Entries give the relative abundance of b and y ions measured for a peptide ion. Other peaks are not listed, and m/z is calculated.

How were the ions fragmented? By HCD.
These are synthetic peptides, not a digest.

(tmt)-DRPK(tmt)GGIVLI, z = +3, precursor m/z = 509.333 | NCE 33
[132.102, 212] y1,
[245.186, 223] y2,
[251.153, 47] b2^2,
[345.197, 71] b1,
[535.330, 35] b6^2,
[591.400, 153] y9^2,
[591.872, 329] b7^2,
[641.406, 1000] b8^2,
[697.948, 412] b9^2

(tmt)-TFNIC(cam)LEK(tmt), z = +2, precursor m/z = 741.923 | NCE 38
[331.218, 930] b1,
[376.276, 1000] y1,
[478.286, 340] b2,
[505.318, 370] y2,
[592.329, 720] b3,
[618.402, 220] y3,
[705.413, 240] b4,
[778.433, 380] y4,
[865.444, 230] b5,
[891.517, 110] y5,
[978.528, 90] b6,
[1005.560, 100] y6,
[1107.571, 100] b7,
[1152.628, 90] y7

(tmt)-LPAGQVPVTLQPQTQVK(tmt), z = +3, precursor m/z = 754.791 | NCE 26
[343.254, 32] b1,
[376.276, 175] y1,
[465.285, 778] y6^2,
[475.344, 143] y2,
[529.314, 48] y7^2,
[603.403, 95] y3,
[636.380, 16] y9^2,
[696.424, 190] b5,
[704.450, 143] y4,
[734.440, 79] y11^2,
[795.493, 984] b6,
[832.509, 32] y5,
[929.562, 1000] y6,
[991.614, 143] b8,
[1057.620, 79] y7,
[1092.661, 79] b9,
[1170.704, 16] y8,
[1205.745, 48] b10,
[1333.804, 206] b11

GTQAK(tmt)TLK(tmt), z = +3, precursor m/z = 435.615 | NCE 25
[159.076, 110] b2,
[287.135, 70] b3,
[295.707, 20] y3^2,
[358.172, 70] b4,
[358.219, 90] b5^2,
[376.276, 1000] y1,
[408.742, 50] b6^2,
[474.336, 540] y4^2,
[489.360, 360] y2,
[509.855, 670] y5^2,
[573.884, 370] y6^2,
[590.407, 680] y3,
[715.430, 30] b5

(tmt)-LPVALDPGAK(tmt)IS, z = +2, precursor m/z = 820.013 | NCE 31
[343.254, 965] b1,
[440.307, 35] b2,
[539.375, 70] b3,
[576.392, 53] y3,
[610.413, 88] b4,
[647.429, 18] y4,
[648.890, 88] y11^2,
[704.450, 18] y5,
[710.950, 140] b10^2,
[723.497, 70] b5,
[767.492, 158] b11^2,
[801.503, 1000] y6,
[838.524, 491] b6,
[916.530, 88] y7,
[1029.614, 53] y8,
[1100.651, 53] y9,
[1296.772, 246] y11

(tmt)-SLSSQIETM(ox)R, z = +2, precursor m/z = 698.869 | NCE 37
[175.119, 530] y1,
[317.202, 450] b1,
[322.154, 10] y2,
[423.202, 60] y3,
[430.286, 270] b2,
[517.318, 280] b3,
[552.245, 10] y4,
[604.350, 210] b4,
[665.329, 10] y5,
[732.409, 1000] b5,
[845.493, 530] b6,
[880.419, 20] y7,
[967.451, 20] y8,
[974.536, 480] b7,
[1075.583, 150] b8,
[1080.535, 10] y9,
[1222.619, 20] b9

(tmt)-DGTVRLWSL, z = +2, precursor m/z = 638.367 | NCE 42
[132.102, 176] y1,
[219.134, 270] y2,
[345.197, 527] b1,
[379.722, 892] b5^2,
[402.219, 149] b2,
[405.213, 41] y3,
[436.264, 95] b6^2,
[503.266, 1000] b3,
[529.303, 149] b7^2,
[572.819, 203] b8^2,
[602.335, 446] b4,
[674.398, 68] y5,
[758.436, 27] b5,
[773.467, 68] y6,
[874.515, 54] y7,
[931.536, 852] y8

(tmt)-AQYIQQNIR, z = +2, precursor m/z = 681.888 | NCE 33
[175.119, 1000] y1,
[288.203, 180] y2,
[301.207, 820] b1,
[386.227, 60] y6^2,
[402.246, 120] y3,
[429.266, 710] b2,
[530.305, 130] y4,
[592.329, 880] b3,
[658.363, 220] y5,
[705.413, 780] b4,
[771.447, 200] y6,
[833.472, 380] b5,
[934.510, 240] y7,
[961.530, 140] b6,
[1062.569, 250] y8,
[1075.573, 200] b7,
[1188.657, 120] b8

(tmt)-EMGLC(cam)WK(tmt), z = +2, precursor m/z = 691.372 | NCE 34
[359.213, 1000] b1,
[376.276, 990] y1,
[490.253, 420] b2,
[547.275, 370] b3,
[562.355, 540] y2,
[660.359, 440] b4,
[722.386, 540] y3,
[820.389, 390] b5,
[835.470, 80] y4,
[892.491, 520] y5,
[1023.532, 520] y6

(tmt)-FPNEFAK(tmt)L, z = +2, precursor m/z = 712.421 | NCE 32
[377.239, 1000] b1,
[474.291, 20] b2,
[489.360, 100] y2,
[524.305, 70] y7^2,
[560.397, 110] y3,
[588.334, 30] b3,
[646.874, 240] b7^2,
[707.465, 150] y4,
[717.377, 100] b4,
[836.508, 50] y5,
[864.445, 50] b5,
[935.482, 30] b6,
[950.551, 40] y6,
[1047.604, 870] y7

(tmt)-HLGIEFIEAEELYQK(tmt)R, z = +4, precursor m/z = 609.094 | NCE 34
[175.119, 50] y1,
[240.660, 30] b2^2,
[269.171, 280] b3^2,
[325.713, 180] b4^2,
[330.721, 20] y3^2,
[367.229, 200] b1,
[390.234, 1000] b5^2,
[412.253, 70] y4^2,
[463.768, 460] b6^2,
[468.795, 130] y5^2,
[480.313, 100] b2,
[520.311, 30] b7^2,
[533.316, 150] y6^2,
[537.335, 390] b3,
[584.832, 40] b8^2,
[597.838, 210] y7^2,
[633.356, 580] y8^2,
[650.419, 130] b4,
[697.878, 910] y9^2,
[754.420, 380] y10^2,
[779.461, 190] b5,
[827.954, 250] y11^2,
[892.475, 100] y12^2,
[926.530, 100] b6,
[1039.614, 10] b7

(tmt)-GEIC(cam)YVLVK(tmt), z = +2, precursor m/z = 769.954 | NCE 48
[287.192, 310] b1,
[376.276, 340] y1,
[416.234, 1000] b2,
[475.344, 140] y2,
[529.318, 320] b3,
[588.428, 90] y3,
[687.497, 20] y4,
[689.349, 510] b4,
[852.412, 200] b5,
[951.481, 70] b6,
[1064.565, 20] b7